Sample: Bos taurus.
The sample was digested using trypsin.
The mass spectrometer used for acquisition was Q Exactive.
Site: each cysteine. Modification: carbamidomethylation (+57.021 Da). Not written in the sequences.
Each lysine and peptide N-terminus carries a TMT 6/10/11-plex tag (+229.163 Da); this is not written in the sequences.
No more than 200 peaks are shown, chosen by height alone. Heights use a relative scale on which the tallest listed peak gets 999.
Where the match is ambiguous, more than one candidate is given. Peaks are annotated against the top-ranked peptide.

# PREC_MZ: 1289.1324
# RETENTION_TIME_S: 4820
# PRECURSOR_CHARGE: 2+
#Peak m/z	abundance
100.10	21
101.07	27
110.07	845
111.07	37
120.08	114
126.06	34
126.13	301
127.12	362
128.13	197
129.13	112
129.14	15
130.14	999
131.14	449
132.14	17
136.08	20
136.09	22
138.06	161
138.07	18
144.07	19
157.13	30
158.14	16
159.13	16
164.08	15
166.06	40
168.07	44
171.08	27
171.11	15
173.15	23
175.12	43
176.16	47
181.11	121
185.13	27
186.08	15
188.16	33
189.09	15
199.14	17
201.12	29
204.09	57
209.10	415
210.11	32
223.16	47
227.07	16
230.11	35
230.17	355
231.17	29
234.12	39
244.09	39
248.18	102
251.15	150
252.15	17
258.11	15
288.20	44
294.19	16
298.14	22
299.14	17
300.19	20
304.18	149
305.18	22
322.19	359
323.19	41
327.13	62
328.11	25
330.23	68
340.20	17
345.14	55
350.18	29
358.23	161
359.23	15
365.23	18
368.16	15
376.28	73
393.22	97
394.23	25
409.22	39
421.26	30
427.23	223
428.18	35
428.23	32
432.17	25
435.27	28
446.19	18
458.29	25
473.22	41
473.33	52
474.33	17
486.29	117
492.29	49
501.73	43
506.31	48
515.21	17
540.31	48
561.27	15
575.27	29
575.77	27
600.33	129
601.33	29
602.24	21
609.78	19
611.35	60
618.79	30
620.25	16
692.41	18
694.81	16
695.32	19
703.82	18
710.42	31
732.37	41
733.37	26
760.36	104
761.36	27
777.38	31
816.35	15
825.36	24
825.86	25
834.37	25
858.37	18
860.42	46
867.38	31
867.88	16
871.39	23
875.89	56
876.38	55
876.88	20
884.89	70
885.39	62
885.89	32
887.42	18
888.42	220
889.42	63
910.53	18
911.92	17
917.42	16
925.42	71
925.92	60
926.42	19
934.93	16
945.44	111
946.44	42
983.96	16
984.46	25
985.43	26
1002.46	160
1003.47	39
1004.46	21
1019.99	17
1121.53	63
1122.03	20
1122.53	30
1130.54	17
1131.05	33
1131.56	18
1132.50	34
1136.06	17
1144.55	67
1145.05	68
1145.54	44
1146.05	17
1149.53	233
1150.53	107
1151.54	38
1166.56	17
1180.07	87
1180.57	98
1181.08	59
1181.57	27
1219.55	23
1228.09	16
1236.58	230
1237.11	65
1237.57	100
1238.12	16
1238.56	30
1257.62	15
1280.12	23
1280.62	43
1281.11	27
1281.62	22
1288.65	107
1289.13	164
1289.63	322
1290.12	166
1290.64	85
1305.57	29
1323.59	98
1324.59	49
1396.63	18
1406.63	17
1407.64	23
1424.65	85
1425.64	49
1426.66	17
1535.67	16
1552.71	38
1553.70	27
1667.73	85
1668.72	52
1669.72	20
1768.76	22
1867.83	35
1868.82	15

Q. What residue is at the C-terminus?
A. S, serine.

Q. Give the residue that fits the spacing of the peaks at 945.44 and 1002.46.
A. Peak-to-peak difference 57.02; matches glycine (G), residue mass 57.02.

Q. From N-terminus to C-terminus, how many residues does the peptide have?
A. Residues: 22.

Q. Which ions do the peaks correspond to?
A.
y4 427.23
y5 540.31
y6 611.35
y7 710.42
y9 910.53
b1 358.23
b2 486.29
b3 600.33
b4 760.36
b5 888.42
b6 945.44
b7 1002.46
b8 1149.53
b9 1236.58
b10 1323.59
b11 1424.65
b12 1552.71
b13 1667.73
b14 1768.76
b15 1867.83
b19²⁺ 1144.55
b20²⁺ 1180.07
y2-H2O 201.12
y4-H2O 409.22
y7-H2O 692.41
b5-NH3 871.39
b7-H2O 984.46
b7-NH3 985.43
b8-NH3 1132.50
b9-NH3 1219.55
b10-H2O 1305.57
b11-H2O 1406.63
b12-NH3 1535.67
b21-NH3²⁺ 1228.09
a1 330.23
a2 458.29
a4 732.37
a5 860.42
a8 1121.53
p-H2O²⁺ 1280.12
p-NH3²⁺ 1280.62
p²⁺ 1289.13
internal-AL-CO 157.13
internal-ST-H2O 171.08
internal-VA 171.11
internal-HA-CO 181.11
internal-AL 185.13
internal-ST 189.09
internal-VV 199.14
internal-HA 209.10
internal-LH-CO 223.16
internal-TQ 230.11
internal-QD 244.09
internal-LH 251.15
internal-TVV 300.19
internal-ALH 322.19
internal-TQD-H2O 327.13
internal-TQD 345.14
internal-ALHA 393.22
internal-VALH 421.26
internal-STQD 432.17
internal-LHAL 435.27
internal-TQDT 446.19
immonium Q 101.07
immonium H 110.07
immonium F 120.08
tag ion 230.17
reporter ion 126.13
reporter ion 127.12
reporter ion 128.13
reporter ion 129.13
reporter ion 129.14
reporter ion 130.14
reporter ion 131.14
immonium H 13C 111.07
reporter ion 13C 132.14
internal-HA 13C 210.11
tag ion 13C 231.17
internal-LH 13C 252.15
internal-ALH 13C 323.19
b1 13C 359.23
internal-ALHA 13C 394.23
y4 13C 428.23
b3 13C 601.33
a4 13C 733.37
b4 13C 761.36
b5 13C 889.42
b6 13C 946.44
a8 13C 1122.53
b19²⁺ 13C 1145.05
b19²⁺ 13C2 1145.54
b19²⁺ 13C3 1146.05
b8 13C 1150.53
b8 13C2 1151.54
b20²⁺ 13C 1180.57
p-NH3²⁺ 13C 1281.11
p-NH3²⁺ 13C2 1281.62
p²⁺ 13C 1289.63
p²⁺ 13C2 1290.12
b10 13C 1324.59
b11-H2O 13C 1407.64
b13 13C 1668.72
b13 13C2 1669.72
b15 13C 1868.82

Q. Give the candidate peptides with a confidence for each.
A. QQNCQGGFSSTQDTVVALHALS (99%)

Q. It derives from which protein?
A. Alpha-2-macroglobulin (A2M, Q7SIH1), residues 1278 to 1299.

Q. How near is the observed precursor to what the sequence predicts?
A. The mass error is +0.4 ppm, as the calculated m/z is 1289.1319.